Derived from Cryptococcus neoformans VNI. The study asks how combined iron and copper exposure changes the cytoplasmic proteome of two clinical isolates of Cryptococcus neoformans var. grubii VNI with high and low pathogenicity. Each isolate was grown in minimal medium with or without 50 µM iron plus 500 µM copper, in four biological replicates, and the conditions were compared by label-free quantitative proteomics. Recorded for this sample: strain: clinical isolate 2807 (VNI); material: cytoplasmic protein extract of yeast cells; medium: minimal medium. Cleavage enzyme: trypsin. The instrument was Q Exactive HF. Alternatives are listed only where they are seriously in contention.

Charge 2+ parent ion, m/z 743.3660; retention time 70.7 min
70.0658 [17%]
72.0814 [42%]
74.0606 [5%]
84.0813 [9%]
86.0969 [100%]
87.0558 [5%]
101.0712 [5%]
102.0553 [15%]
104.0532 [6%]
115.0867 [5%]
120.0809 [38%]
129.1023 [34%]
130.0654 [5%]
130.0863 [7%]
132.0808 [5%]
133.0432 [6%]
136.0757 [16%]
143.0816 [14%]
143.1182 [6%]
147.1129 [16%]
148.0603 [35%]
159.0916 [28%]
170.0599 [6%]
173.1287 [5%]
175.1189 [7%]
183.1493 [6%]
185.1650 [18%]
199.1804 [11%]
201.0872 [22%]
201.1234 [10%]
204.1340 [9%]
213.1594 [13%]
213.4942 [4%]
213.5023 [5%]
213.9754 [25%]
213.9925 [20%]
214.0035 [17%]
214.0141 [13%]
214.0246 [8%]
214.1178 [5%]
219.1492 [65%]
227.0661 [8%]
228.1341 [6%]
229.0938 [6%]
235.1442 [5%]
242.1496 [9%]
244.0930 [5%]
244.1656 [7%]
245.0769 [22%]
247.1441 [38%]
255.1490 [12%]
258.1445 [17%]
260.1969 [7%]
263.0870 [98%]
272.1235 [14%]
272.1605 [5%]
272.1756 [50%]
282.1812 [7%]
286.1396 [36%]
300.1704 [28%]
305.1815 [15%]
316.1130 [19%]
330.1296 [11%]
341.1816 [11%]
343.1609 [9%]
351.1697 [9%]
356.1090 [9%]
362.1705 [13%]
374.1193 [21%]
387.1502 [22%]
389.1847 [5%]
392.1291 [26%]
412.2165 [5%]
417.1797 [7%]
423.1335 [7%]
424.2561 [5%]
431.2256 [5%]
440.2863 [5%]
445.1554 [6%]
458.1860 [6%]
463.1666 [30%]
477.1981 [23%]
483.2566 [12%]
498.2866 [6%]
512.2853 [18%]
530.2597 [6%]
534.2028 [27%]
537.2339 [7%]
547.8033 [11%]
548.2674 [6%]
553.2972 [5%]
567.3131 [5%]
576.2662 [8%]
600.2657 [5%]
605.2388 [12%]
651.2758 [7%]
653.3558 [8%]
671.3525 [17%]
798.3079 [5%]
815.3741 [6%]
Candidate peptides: {"WLKNEPLAAAEDE": "firm, 99%"}
Mods: none | Chemical formula: C66H100N16O23 | Intensity explained: 44% | Backbone bonds with an ion: 8 of 12 | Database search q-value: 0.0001 | Source protein: Carboxypeptidase (CNAG_06640, J9VW70) | Residues: 527-539 | Taxon: Cryptococcus neoformans | Neutral mass: 1484.717 Da | Order taken from the database: W1-L2, K3-E5, P6-L7
Labelled peaks: 86.0969 = immonium L/I, 263.0870 = y2, 272.1756 = a2, 148.0603 = y1, 463.1666 = y4, 159.0916 = immonium W, 300.1704 = b2, 534.2028 = y5, 392.1291 = y3, 245.0769 = y2-H2O, 387.1502 = internal AAED, 374.1193 = y3-H2O, 316.1130 = internal AED, 512.2853 = b9^2, 70.0658 = immonium P, 671.3525 = b5, 102.0553 = immonium E, 272.1235 = internal AAE, 605.2388 = y6, 547.8033 = b10^2, 84.0813 = immonium K-NH3, 343.1609 = internal AAAE, 282.1812 = internal PLA, 815.3741 = y8, 445.1554 = y4-H2O, 87.0558 = immonium N, 424.2561 = internal PLAAA, 214.1178 = internal AAA, 553.2972 = internal PLAAAE